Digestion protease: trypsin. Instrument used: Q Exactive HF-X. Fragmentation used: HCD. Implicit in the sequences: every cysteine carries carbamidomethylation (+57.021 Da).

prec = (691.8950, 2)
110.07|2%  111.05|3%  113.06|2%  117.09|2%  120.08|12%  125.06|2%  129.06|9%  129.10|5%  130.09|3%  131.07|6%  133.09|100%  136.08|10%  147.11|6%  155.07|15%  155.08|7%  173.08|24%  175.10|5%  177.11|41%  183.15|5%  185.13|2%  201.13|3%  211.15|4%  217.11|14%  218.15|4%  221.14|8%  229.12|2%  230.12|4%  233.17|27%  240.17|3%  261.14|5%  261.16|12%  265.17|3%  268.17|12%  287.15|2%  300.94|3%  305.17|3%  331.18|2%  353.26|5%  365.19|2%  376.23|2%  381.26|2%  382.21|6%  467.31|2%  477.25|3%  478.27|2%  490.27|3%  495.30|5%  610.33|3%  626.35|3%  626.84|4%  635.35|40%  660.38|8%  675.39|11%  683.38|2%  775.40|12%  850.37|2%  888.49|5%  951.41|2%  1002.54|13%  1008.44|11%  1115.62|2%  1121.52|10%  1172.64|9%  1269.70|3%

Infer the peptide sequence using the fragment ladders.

The precursor appears at m/z 691.8950 with charge 2+; its neutral mass is 1381.775 Da.

The y series goes from the C-terminus, and its starting value is water plus a proton (19.018):
y1 147.11: +128.09 = K
y2 218.15: +71.04 = A
y4 376.23: +158.08 = possibly A + S, or G + T (order not shown)
y5 490.27: +114.04 = N
y7 660.38: +170.11 = possibly A + V, or G + L/I (order not shown)
y8 775.40: +115.02 = perhaps D
y9 888.49: +113.09 = L/I
y10 1002.54: +114.05 = N
y11 1115.62: +113.08 = L/I
y12 1172.64: +57.02 = G
y13 1269.70: +97.06 = P
Beyond the last y ion, up to the whole peptide (MH+): 113.08 = L/I

b ladder (N-terminus first), start = proton (1.007):
b2 211.15: +210.14 = possibly L/I + P (order not shown)
b3 268.17: +57.02 = G
b4 381.26: +113.09 = L/I
b5 495.30: +114.04 = N

From these steps alone: LPGLNL(115.02 Da)(170.11 Da)N(158.08 Da)AK. I and L are not distinguished.

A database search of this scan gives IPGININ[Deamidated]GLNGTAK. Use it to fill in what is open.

115.02 Da is N[Deamidated], whose residues add up to 115.027.
170.11 Da is GL, whose residues add up to 170.106.
158.08 Da is GT, whose residues add up to 158.069.
Calculated mass 1381.757 Da; observed 1381.775 Da.

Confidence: 99%
Peak labels:
  147.11 y1
  218.15 y2
  376.23 y4
  490.27 y5
  660.38 y7
  775.40 y8
  888.49 y9
  1002.54 y10
  1115.62 y11
  1172.64 y12
  1269.70 y13
  635.35 y13²⁺
  211.15 b2
  268.17 b3
  381.26 b4
  495.30 b5
  129.10 y1-H2O
  130.09 y1-NH3
  201.13 y2-NH3
  626.35 y13-H2O²⁺
  626.84 y13-NH3²⁺
  478.27 b5-NH3
  183.15 a2
  240.17 a3
  353.26 a4
  467.31 a5
  683.38 p-NH3²⁺
  230.12 internal GTA
  382.21 internal PGIN
  610.33 internal PGININ[Deamidated]